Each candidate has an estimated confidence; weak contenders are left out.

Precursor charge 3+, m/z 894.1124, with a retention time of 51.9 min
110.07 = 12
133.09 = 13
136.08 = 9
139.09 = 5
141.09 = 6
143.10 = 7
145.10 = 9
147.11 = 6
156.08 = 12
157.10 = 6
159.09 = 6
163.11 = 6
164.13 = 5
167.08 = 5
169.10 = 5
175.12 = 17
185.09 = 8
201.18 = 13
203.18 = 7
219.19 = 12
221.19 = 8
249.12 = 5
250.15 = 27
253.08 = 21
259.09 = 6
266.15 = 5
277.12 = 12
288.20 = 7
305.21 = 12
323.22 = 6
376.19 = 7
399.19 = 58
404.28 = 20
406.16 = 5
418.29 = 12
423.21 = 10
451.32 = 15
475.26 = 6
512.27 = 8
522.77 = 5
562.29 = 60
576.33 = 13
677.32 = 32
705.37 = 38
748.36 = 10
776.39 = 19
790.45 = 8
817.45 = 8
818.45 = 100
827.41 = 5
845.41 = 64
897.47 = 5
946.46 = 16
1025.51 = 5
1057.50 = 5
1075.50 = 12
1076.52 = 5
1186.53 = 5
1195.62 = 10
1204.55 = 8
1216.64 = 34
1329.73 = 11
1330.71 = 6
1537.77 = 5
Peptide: [+304.2054]-VGDEIPSVDLFEETPAN[+0.9840]SVNSR
How sure: near certain, 99%
Formula: C108[13C]7H182N29[15N]O43 | Precursor mass error: -1.1 ppm | Intensity explained: 65% | Bond coverage: 16 of 21 | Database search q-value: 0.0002 | Protein match: Peroxiredoxin-5 (C7M84_006671, A0A423TEB0) | Residues: 36-57 | Order not fixed by the main ion series: G2-D3, P6-D9, N20-S21
Peaks accounted for:
m/z 818.45: b5
m/z 845.41: y8
m/z 562.29: y5
m/z 399.19: internal PSVD
m/z 705.37: b4
m/z 1216.64: b9
m/z 677.32: y6
m/z 404.28: b1
m/z 175.12: y1
m/z 946.46: y9
m/z 576.33: b3
m/z 277.12: internal FE
m/z 1075.50: y10
m/z 1329.73: b10
m/z 423.21: y8(2+)
m/z 748.36: y7
m/z 1204.55: y11
m/z 512.27: internal PSVDL
m/z 185.09: internal PS
m/z 376.19: y3
m/z 157.10: internal PS-28
m/z 475.26: y4
m/z 259.09: internal EE
m/z 1057.50: y10-18
m/z 406.16: internal FEE
m/z 167.08: internal PS-18
m/z 249.12: internal FE-28
m/z 1186.53: y11-18
m/z 827.41: y8-18
m/z 169.10: internal PA

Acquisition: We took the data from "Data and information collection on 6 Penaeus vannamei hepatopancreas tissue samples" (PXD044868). Organism(s): Penaeus vannamei. Sample details: material: hepatopancreas; treatment: white spot syndrome virus infection; time: 12 h post infection. Digested with trypsin. Mass spectrometer: Q Exactive HF.